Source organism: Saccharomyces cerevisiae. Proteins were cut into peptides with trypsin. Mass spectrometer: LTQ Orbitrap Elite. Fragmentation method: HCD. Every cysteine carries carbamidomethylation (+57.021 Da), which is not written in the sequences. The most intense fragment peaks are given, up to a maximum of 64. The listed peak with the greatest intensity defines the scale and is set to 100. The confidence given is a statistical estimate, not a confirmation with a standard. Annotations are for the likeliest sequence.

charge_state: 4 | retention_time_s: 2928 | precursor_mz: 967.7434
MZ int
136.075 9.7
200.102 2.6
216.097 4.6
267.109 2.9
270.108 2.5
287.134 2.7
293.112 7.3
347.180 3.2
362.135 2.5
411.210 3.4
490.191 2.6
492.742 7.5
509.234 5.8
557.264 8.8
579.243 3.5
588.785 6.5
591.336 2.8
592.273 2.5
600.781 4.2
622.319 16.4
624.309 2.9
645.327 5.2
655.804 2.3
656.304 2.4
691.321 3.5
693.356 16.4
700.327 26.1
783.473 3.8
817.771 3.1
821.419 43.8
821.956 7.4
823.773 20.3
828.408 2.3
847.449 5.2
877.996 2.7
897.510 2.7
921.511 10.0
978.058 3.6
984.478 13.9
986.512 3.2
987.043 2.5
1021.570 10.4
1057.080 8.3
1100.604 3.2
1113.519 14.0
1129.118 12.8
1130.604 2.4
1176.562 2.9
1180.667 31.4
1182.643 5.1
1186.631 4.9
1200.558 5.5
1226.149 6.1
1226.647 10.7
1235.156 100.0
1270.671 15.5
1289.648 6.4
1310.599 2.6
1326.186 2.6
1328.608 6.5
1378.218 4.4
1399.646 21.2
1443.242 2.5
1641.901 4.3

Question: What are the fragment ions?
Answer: y7 at 783.473, y8 +N at 897.510, y11 +PSV at 1180.667, y15 at 1641.901, y16++ +L at 877.996, y17++ +S at 921.511, y18++ +I at 978.058, y19++ +S at 1021.570, y20++ +A at 1057.080, y21++ +S at 1100.604, y22++ +G at 1129.118, y23++ +D at 1186.631, y24++ +P at 1235.156, y24+++ at 823.773, y25++ +A at 1270.671, y25+++ at 847.449, y27++ +SQ at 1378.218, b2 +HE at 267.109, b4 +EL at 509.234, b5 +L at 622.319, b6 +A at 693.356, b6++ at 347.180, b7 +Q at 821.419, b7++ at 411.210, b8 +Y at 984.478, b8++ at 492.742, b9 +E at 1113.519, b9++ at 557.264, b10 +S at 1200.558, b10++ at 600.781, b11 +Q at 1328.608, b12 +A at 1399.646, b12++ at 700.327, y24-H2O++ at 1226.149, y24-NH3++ at 1226.647, y26-NH3++ at 1326.186, b11-H2O at 1310.599, b11-H2O++ at 655.804, b12-H2O++ at 691.321, internal-AQ at 200.102, internal-SQ at 216.097, internal-PDG at 270.108, internal-SQA at 287.134, internal-YE at 293.112, imm. Y at 136.075, b11-H2O++ iso1 at 656.304

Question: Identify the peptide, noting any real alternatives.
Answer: HEELLAQYESQAPDGSASISLPNHIPSVNPSNKPIK (0.99)

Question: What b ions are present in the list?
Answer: b2, b4, b5, b6, b7, b8, b9, b10, b11 and b12.

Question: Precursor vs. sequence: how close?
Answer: The m/z calculates to 967.7433, so the error is +0.2 ppm.